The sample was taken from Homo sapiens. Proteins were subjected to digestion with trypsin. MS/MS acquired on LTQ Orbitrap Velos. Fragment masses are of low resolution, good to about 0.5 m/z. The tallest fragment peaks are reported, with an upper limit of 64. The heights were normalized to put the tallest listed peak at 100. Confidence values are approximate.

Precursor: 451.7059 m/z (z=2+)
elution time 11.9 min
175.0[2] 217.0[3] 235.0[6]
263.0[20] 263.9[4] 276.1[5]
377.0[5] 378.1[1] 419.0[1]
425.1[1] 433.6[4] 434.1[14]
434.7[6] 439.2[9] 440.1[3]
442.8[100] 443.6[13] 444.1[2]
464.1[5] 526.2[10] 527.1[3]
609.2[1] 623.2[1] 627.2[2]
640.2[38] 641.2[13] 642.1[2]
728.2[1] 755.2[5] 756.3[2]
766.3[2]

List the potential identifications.
1. FDNTYSR, 0.98

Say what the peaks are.
235.0 [a2], 263.0 [b2], 377.0 [b3], 378.1 [b3 M+1], 442.8 [precursor-H2O(2+)], 526.2 [y4], 527.1 [y4 M+1], 640.2 [y5], 641.2 [b5], 642.1 [b5 M+1], 728.2 [b6], 755.2 [y6], 756.3 [y6 M+1]

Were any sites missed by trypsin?
Missed cleavages: none.